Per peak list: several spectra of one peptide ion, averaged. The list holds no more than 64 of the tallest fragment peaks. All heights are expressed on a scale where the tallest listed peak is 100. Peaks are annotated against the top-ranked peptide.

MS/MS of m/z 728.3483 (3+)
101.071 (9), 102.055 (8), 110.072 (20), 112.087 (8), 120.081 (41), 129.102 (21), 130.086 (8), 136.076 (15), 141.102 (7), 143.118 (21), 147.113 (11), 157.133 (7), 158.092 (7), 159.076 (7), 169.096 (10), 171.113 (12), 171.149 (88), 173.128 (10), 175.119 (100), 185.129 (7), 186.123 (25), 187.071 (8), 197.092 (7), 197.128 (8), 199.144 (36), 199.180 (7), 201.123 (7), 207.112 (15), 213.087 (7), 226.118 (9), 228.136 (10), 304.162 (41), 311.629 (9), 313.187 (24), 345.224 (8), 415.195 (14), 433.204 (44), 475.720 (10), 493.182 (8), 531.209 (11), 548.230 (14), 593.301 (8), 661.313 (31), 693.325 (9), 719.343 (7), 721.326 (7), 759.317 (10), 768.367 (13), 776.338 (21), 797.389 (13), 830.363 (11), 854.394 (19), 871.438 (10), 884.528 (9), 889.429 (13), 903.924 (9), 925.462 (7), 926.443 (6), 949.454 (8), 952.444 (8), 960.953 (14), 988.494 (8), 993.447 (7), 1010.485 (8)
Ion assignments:
ion	m/z
y1 +R	175.119
y2 +E	304.162
y3 +E	433.204
y4 +D	548.230
y5 +I	661.313
y6 +D	776.338
y7 +L	889.429
y8 +V	988.494
b2 +VV	199.144
b3 +N	313.187
b7	721.326
y1-NH3	158.092
y3-H2O	415.195
y4-NH3	531.209
y6-NH3	759.317
a2	171.149
a7	693.325
immonium E	102.055
immonium R-NH3	112.087
Sequence: VVNVGDVVEVM[Oxidation]VLDIDEER plus a potassium ion in place of a proton (+37.956 Da), site not determined
Estimated confidence: 0.99
From protein: Small ribosomal subunit protein bS1 (rpsA, P0AG67) | Protein positions: 321-339 | Taxon: Escherichia coli

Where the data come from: The sample under study is from Escherichia coli. The spectra were recorded with HCD fragmentation.